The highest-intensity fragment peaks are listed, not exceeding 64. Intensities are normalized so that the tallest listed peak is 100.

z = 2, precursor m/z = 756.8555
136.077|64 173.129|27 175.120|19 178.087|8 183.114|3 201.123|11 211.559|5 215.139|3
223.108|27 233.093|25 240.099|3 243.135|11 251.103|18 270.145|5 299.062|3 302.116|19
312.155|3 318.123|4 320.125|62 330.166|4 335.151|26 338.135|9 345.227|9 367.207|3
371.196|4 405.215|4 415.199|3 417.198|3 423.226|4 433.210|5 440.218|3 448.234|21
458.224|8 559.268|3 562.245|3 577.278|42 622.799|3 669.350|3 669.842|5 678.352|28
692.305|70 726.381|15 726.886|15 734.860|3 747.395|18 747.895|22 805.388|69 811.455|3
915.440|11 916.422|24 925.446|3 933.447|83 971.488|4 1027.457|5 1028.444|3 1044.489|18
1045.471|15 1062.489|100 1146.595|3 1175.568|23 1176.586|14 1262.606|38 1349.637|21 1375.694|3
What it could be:
1. YSSLEQLDEIC(cam)R - 99%
PTMs: carbamidomethylation on C11 | Precursor mass error: +2.5 ppm | Measured neutral mass: 1511.696 Da
Assignments: y1 = 175.120, y2 = 335.151, y3 = 448.234, y4 = 577.278, y5 = 692.305, y6 = 805.388, y7 = 933.447, y8 = 1062.489, y9 = 1175.568, y10 = 1262.606, y11 = 1349.637, b2 = 251.103, b3 = 338.135, y2-NH3 = 318.123, y4-H2O = 559.268, y7-H2O = 915.440, y7-NH3 = 916.422, y7-H2O^2+ = 458.224, y8-H2O = 1044.489, y8-NH3 = 1045.471, y10-H2O^2+ = 622.799, b2-H2O = 233.093, b3-H2O = 320.125, b4-H2O = 433.210, a2 = 223.108, internal-SL-CO = 173.129, internal-SL-H2O = 183.114, internal-SL = 201.123, internal-LE-CO = 215.139, internal-LE = 243.135, internal-SLE-H2O = 312.155, internal-SLE = 330.166, internal-LEQ = 371.196, internal-SSLE = 417.198, imm(Y) = 136.077

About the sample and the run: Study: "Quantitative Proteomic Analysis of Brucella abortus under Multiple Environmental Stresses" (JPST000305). Taxonomy: Brucella abortus. Recorded for this sample: strain: 104-M; material: cells. The digesting enzyme was trypsin. MS/MS acquired on Q Exactive.